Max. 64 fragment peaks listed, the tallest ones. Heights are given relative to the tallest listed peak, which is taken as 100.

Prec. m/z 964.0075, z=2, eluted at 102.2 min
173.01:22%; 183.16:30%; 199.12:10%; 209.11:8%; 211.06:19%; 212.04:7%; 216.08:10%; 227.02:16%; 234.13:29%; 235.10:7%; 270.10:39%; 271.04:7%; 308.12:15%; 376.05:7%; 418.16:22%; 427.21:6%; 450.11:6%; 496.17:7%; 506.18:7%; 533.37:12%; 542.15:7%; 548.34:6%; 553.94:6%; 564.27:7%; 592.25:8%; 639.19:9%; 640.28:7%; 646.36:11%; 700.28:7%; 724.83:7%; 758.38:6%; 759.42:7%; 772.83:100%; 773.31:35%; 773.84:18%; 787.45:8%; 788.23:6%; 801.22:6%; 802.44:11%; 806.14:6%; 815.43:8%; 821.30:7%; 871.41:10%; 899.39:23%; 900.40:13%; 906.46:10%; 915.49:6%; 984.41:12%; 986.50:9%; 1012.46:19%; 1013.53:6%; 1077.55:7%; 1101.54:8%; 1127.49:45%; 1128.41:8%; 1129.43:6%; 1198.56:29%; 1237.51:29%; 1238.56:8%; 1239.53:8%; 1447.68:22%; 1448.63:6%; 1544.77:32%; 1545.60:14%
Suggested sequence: (carb)-EPLPPLSEDFLLDALSK
Match probability: 85%
Mods: carbamylation on the N-terminus
Formula: C88H139N19O29
Precursor mass error: +1.0 ppm
Cleavages seen: 9 of 16
Matched peaks: b1 (173.01), y2-H2O (216.08), y2 (234.13), b2 (270.10), y4 (418.16), y5 (533.37), y6 (646.36), y14^2 (772.83), y8 or b8 (906.46), y11 (1237.51), y11 iso1 (1238.56), y13 (1447.68), y13 iso1 (1448.63), y14 (1544.77), y14 iso1 (1545.60)

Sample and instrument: Cleaved with trypsin. The peptide ions were fragmented by HCD. Fragments were measured at unit resolution, so match them within 0.5 m/z.